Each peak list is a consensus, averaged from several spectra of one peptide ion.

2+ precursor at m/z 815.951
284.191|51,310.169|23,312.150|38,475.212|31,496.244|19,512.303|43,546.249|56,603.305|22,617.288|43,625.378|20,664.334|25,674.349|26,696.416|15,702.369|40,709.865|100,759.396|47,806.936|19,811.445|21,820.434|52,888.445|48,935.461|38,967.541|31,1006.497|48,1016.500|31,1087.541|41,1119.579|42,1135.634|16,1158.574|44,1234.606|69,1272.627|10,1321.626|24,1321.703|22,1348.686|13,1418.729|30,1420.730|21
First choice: IVAIDLADRPAWYK (99%)
Modifications: none; Chemical formula: C77H119N19O20; Bond coverage: 11 of 13; Order not fixed by the main ion series: P10-A11, Y13-K14
Fragment annotation:
m/z 284.191: b3
m/z 310.169: y2
m/z 496.244: y3
m/z 512.303: b5
m/z 625.378: b6
m/z 664.334: y5
m/z 674.349: y11++
m/z 696.416: b7
m/z 709.865: y12++
m/z 759.396: y13++
m/z 806.936: prec-H2O++
m/z 811.445: b8
m/z 820.434: y6
m/z 935.461: y7
m/z 967.541: b9
m/z 1006.497: y8
m/z 1119.579: y9
m/z 1135.634: b11
m/z 1234.606: y10
m/z 1321.703: b12
m/z 1418.729: y12

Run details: In terms of species, the sample is from Zea mays. Precursor fragmentation: CID.